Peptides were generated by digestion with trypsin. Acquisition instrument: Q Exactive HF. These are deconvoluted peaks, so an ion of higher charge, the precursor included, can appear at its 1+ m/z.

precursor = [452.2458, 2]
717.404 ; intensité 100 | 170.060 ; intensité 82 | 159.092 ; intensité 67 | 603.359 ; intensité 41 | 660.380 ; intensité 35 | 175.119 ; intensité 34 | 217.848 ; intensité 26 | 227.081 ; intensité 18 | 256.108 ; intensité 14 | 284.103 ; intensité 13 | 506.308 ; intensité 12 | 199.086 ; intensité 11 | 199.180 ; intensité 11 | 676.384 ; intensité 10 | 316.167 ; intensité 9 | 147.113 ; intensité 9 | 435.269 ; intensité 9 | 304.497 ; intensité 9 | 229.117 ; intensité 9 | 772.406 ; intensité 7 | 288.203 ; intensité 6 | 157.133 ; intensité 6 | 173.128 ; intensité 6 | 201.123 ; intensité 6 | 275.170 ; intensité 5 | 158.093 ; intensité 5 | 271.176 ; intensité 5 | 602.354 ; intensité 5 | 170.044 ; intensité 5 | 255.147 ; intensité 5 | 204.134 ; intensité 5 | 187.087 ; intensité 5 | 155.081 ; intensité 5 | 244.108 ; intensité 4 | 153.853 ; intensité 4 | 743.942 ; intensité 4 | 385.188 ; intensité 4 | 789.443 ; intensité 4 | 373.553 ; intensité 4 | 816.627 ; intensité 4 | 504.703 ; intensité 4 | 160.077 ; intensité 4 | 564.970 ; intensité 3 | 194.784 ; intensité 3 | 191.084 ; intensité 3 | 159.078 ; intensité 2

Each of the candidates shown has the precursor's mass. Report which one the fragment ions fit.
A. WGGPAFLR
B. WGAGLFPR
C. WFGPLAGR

Chosen: A (WGGPAFLR). Matched b and y fragment ions: 8 for A, 4 for B and 2 for C.

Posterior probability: 99%
Labelled peaks:
155.081 int(GP)
158.093 y1-NH3
159.092 imm(W)
175.119 y1
244.108 b2
271.176 y2-NH3
288.203 y2
316.167 int(PAF)
435.269 y3
506.308 y4
603.359 y5
660.380 y6
717.404 y7